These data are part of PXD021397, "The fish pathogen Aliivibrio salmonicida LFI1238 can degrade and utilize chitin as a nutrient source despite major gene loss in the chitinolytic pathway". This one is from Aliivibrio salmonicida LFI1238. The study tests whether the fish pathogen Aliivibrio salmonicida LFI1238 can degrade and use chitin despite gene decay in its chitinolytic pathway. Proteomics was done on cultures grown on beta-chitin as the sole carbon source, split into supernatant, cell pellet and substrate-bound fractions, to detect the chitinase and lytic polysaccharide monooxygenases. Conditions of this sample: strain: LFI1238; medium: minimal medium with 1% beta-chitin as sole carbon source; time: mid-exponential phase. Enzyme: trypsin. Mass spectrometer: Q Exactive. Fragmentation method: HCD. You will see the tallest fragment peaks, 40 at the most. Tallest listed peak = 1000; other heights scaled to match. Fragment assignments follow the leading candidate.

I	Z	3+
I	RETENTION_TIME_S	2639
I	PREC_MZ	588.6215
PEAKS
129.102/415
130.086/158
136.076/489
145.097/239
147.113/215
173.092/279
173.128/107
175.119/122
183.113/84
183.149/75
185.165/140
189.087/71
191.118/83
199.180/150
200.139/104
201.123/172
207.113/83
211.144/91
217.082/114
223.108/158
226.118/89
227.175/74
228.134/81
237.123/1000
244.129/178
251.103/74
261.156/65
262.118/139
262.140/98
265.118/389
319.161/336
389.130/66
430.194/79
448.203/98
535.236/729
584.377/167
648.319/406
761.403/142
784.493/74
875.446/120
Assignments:
| m/z | ion |
|---|---|
| 147.113 | y1 +K |
| 262.140 | y2 +D |
| 319.161 | y3 +G |
| 448.203 | y4 +E |
| 535.236 | y5 +S |
| 648.319 | y6 +I |
| 761.403 | y7 +L |
| 875.446 | y8 +N |
| 265.118 | b2 +TY |
| 129.102 | y1-H2O |
| 130.086 | y1-NH3 |
| 244.129 | y2-H2O |
| 430.194 | y4-H2O |
| 237.123 | a2 |
| 173.128 | internal-IS-CO |
| 183.113 | internal-IS-H2O |
| 189.087 | internal-SE-CO |
| 199.180 | internal-LI-CO |
| 200.139 | internal-NL-CO |
| 201.123 | internal-IS |
| 217.082 | internal-SE |
| 223.108 | internal-SY-CO |
| 227.175 | internal-LI |
| 228.134 | internal-NL |
| 251.103 | internal-SY |
| 262.118 | internal-NF |
| 389.130 | internal-SEGD |
| 136.076 | Imm-Y |
Peptide call: TYISYNFNLISEGDK
Probability: 99%
Close rivals: -
Formula: C80H118N18O27; Precursor error: +0.7 ppm; Bonds covered: 9 of 14; Source protein: Major outer membrane protein OmpU (ompU, B6END2); Protein positions: 291-305; Residues whose order the peaks leave open: T1-Y2, I3-F7